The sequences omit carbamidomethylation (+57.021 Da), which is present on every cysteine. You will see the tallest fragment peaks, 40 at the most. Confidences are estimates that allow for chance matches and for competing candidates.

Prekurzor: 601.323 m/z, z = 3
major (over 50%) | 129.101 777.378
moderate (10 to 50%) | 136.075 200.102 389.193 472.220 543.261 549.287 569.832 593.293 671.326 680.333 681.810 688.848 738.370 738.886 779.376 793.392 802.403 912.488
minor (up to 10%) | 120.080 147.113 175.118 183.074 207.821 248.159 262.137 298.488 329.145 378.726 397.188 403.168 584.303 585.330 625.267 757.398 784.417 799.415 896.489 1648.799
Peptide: IKPQM(+15.99)VAQIPMSSIDK
Assignment confidence: highly likely
PTMs: oxidation on M5
Chemical formula: C78H136N20O24S2
Theoretical neutral mass: 1800.9478 Da
Matched intensity: 47%
Bonds covered: 6 of 15
Protein: FACT complex subunit spt-16 (spt-16, Q9N5R9)
Protein positions: 866-881
Taxon: Caenorhabditis elegans
Order not fixed by the main ion series: I1-Q8, S12-I14
Fragment assignments: 129.101 [y1-18] | 147.113 [y1] | 262.137 [y2] | 389.193 [y7^2] | 472.220 [int PQM(+15.99)V] | 543.261 [int PQM(+15.99)VA] | 549.287 [y5] | 680.333 [y6] | 777.378 [y7] | 912.488 [b8]

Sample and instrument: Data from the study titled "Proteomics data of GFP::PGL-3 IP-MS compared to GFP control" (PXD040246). Biological source: Caenorhabditis elegans. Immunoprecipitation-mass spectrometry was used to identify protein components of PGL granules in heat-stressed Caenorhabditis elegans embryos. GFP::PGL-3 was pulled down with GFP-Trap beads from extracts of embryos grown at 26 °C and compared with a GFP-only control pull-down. Experimental condition: material: embryos; treatment: heat stress (26 °C); extract: GFP-Trap immunoprecipitation. The sample was digested using trypsin. The spectra come from Orbitrap Exploris 480, and fragmentation was by HCD.